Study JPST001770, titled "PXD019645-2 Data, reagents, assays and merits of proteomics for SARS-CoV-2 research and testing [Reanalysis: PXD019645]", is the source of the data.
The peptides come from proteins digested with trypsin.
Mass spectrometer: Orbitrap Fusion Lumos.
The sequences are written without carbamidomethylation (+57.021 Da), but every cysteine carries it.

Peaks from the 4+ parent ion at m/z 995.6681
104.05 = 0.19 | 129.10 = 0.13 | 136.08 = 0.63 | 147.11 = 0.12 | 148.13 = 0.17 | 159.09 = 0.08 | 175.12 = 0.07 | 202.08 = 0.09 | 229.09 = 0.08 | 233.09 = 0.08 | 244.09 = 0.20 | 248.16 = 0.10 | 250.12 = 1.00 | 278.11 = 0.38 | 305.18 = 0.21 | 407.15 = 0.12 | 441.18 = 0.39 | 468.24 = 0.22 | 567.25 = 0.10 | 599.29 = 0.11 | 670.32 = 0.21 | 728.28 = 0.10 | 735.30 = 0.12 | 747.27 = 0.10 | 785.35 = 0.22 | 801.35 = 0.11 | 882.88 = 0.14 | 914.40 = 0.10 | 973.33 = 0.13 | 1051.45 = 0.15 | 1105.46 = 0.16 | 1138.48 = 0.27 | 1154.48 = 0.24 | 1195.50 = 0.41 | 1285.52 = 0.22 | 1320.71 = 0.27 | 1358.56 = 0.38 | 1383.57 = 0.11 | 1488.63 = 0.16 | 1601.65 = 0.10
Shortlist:
1. NYYFVSHDQMMQDISNNEYLEYGSHEDAMYGTK 0.99
Molecular formula: C173H243N43O60S3
Theoretical neutral mass: 3978.6448 Da
Mass error: -0.4 ppm
Share of listed intensity explained: 77%
Cleavages seen: 16 of 32
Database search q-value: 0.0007
Residues the ladder does not order: N1-Y2, F4-Q9, M11-E21
Fragment ions: a2 250.12; imm(Y) 136.08; y11 1195.50; b3 441.18; y12 1358.56; b2 278.11; y10 1138.48; b9 1154.48; b10 1285.52; y4 468.24; y7 785.35; y6 670.32; y3 305.18; internal DQ 244.09; imm(M) 104.05; y9 1051.45; y1-H2O 129.10; y1 147.11; y13-H2O 2+ 735.30; internal NEY 407.15; y5 599.29; y8 914.40; y2 248.16; internal SN 202.08; internal NN 229.09